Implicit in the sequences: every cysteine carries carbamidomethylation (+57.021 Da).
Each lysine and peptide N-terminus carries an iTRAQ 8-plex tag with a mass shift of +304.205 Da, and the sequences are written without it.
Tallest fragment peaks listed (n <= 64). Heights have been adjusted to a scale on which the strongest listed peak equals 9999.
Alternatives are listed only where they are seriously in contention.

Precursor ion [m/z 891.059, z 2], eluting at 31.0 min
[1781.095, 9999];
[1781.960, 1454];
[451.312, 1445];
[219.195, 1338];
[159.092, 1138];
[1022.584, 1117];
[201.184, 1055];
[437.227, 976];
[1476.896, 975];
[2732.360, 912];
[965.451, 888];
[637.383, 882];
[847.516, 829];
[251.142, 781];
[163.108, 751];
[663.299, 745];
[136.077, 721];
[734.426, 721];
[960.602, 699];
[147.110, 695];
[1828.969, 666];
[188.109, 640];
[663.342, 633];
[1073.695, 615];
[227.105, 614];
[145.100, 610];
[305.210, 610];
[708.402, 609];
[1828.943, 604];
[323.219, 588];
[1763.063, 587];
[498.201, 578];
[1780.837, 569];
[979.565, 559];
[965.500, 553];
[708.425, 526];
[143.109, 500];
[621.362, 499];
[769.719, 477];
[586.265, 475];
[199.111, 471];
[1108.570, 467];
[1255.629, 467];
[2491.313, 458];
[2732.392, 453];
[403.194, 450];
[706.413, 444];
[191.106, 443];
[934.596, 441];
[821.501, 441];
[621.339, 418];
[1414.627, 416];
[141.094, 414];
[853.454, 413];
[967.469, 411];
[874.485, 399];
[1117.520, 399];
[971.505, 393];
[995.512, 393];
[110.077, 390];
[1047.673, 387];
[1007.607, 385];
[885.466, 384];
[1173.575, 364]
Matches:
- TTNLLLLAGEK (prob. 0.90)
- TTNLLILAGEK (prob. 0.05)
The I/L forms fit the peaks equally well.
Modifications: only the fixed ones
Calculated mass: 1780.0920 Da
Cleavages seen: 7 of 10
Order not fixed by the main ion series: T1-N3, G9-E10
Fragment ions, assuming the first: 1781.10 [p], 451.31 [y1], 637.38 [y3], 847.52 [b5], 734.43 [b4], 960.60 [b6], 1073.70 [b7], 708.43 [y4], 621.36 [b3], 934.60 [y6], 821.50 [y5], 1047.67 [y7]

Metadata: Organism(s): Arachis hypogaea. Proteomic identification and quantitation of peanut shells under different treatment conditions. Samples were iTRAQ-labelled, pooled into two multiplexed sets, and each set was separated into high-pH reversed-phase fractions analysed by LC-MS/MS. The sample: run type: fraction series; material: shell; extract: high-pH reversed-phase peptide fraction; itraq channels: mixed treatment conditions. Enzyme: trypsin. MS/MS acquired on TripleTOF 5600.